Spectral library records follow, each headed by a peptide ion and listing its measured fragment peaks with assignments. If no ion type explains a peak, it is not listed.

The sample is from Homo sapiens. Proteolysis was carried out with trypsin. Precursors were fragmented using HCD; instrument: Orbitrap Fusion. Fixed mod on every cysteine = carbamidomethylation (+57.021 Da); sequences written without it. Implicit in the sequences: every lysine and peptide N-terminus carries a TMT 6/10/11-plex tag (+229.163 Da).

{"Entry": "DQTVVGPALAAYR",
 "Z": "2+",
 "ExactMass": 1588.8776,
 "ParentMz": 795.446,
 "moz": [136.075, 175.119, 230.170, 321.155, 345.196, 445.261, 473.255, 546.309, 574.301, 645.379, 673.370, 761.427, 772.440, 818.453, 829.461, 917.518, 997.549, 1016.579, 1117.637, 1228.670, 1245.697, 1415.777],
 "intensity": [13, 22, 100, 8, 21, 6, 11, 5, 18, 8, 22, 7, 20, 17, 16, 15, 12, 9, 10, 5, 22, 8],
 "assignment": ["immonium Y", "y1", "cleaved tag", "y2-NH3", "b1", "a2", "b2", "a3", "b3", "a4", "b4", "y7", "b5", "y8", "b6", "y9", "b8", "y10", "y11", "y12-NH3", "y12", "b12"]}
Probability: 0.99

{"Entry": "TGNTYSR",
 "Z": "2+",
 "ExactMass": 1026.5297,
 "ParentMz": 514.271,
 "moz": [136.075, 158.092, 175.118, 230.170, 245.124, 303.221, 388.242, 502.282, 505.266, 575.334, 585.309, 603.325, 697.323, 738.394, 766.393],
 "intensity": [98, 38, 100, 87, 28, 17, 14, 47, 11, 37, 12, 70, 20, 24, 24],
 "assignment": ["immonium Y", "y1-NH3", "y1", "cleaved tag", "y2-NH3", "a1", "b2", "b3", "precursor-H2O^2+", "a4", "b4-H2O", "b4", "y6", "a5", "b5"]}
Probability: 0.98

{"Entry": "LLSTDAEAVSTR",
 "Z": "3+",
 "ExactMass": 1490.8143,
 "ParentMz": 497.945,
 "moz": [143.117, 158.092, 159.077, 171.076, 171.112, 173.092, 175.119, 187.071, 189.087, 199.070, 201.086, 217.081, 230.170, 259.139, 276.167, 315.259, 343.253, 346.170, 363.197, 456.338, 462.266, 525.359, 533.303, 543.371, 626.409, 644.330, 662.345, 733.380, 741.430, 759.444, 830.482, 848.411, 959.530],
 "intensity": [13, 20, 10, 8, 7, 12, 56, 6, 7, 7, 17, 6, 54, 12, 10, 14, 59, 13, 54, 40, 51, 16, 70, 27, 17, 7, 29, 11, 5, 100, 25, 5, 10],
 "assignment": ["int(AV-CO)", "y1-NH3", "int(DA-CO)", "int(ST-H2O)", "int(AV)", "int(AE-CO)", "y1", "int(DA)", "int(ST)", "int(TD-H2O)", "int(AE)", "int(TD)", "cleaved tag", "y2-NH3", "y2", "a1", "b1", "y3-NH3", "y3", "b2", "y4", "b3-H2O", "y5", "b3", "b4-H2O", "y6-H2O", "y6", "y7", "b5-H2O", "b5", "b6", "y8", "b7"]}
Probability: 0.99